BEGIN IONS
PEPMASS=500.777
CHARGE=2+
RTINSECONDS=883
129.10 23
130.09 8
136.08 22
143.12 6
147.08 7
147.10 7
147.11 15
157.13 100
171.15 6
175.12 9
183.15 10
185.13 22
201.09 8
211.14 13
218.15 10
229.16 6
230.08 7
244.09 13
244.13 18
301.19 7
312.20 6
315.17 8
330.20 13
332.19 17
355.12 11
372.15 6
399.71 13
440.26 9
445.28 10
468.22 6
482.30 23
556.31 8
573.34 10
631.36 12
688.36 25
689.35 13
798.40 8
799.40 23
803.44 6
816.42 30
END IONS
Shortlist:
* AIQDQLNAK | 99%
PTMs: none | Elemental formula: C42H73N13O15 | Calculated monoisotopic mass: 999.5349 Da | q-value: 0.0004 | Order not shown by the fragments: A1-I2
Peak assignments: y1 147.11 | y2 218.15 | y3 332.19 | y4 445.28 | y5 573.34 | y6 688.36 | y7 816.42 | b2 185.13 | y1-H2O 129.10 | y1-NH3 130.09 | y3-NH3 315.17 | y5-NH3 556.31 | y7-H2O 798.40 | y7-NH3 799.40 | y7-H2O++ 399.71 | a2 157.13 | int(QD) 244.09 | int(QDQ) 372.15

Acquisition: Enzyme used for proteolysis: trypsin. Spectra were recorded on Orbitrap Exploris 240 using HCD fragmentation.